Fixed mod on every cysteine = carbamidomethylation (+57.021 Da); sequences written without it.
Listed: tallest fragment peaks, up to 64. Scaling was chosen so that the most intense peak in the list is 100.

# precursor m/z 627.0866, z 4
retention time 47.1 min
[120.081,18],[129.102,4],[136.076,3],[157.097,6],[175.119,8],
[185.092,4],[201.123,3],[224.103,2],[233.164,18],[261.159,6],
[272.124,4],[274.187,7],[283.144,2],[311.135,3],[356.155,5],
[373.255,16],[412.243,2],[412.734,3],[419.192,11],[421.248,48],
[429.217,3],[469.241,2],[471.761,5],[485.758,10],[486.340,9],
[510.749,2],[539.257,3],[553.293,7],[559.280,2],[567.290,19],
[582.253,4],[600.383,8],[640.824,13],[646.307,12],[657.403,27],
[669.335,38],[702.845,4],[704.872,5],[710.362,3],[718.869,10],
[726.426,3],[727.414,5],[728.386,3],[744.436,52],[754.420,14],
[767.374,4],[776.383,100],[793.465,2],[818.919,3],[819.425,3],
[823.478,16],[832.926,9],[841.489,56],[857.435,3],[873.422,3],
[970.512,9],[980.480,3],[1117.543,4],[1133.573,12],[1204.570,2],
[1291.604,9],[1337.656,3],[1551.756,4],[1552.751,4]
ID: FLSSHRELYFGVDLPSGNLVVR
ID confidence: 99%
PTMs: none
Molecular formula: C115H177N31O32
Precursor error: -0.1 ppm
Intensity explained: 86%
Bond coverage: 17 of 21
Neutral mass: 2504.317 Da
Residues the ladder does not order: F1-L2, S3-R6
Explained peaks: 175.119 y1, 274.187 y2, 373.255 y3, 486.340 y4, 600.383 y5, 657.403 y6, 744.436 y7, 841.489 y8, 421.248 y8++, 261.159 b2, 728.386 b6, 429.217 b7++, 970.512 b8, 485.758 b8++, 1133.573 b9, 567.290 b9++, 640.824 b10++, 1337.656 b11, 669.335 b11++, 718.869 b12++, 1551.756 b13, 776.383 b13++, 832.926 b14++, 726.426 y7-H2O, 727.414 y7-NH3, 823.478 y8-H2O, 412.243 y8-H2O++, 412.734 y8-NH3++, 767.374 b13-H2O++, 233.164 a2, 129.102 internal-GV-CO, 157.097 internal-GV, 185.092 internal-PS, 201.123 internal-LS, 272.124 internal-GVD, 356.155 internal-PSGN, 419.192 internal-FGVD, 469.241 internal-PSGNL, 120.081 immonium F, 136.076 immonium Y, 1552.751 b13 isotope

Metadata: Experimental condition: run type: standard. Fragmented by HCD. The peptides are synthetic standards.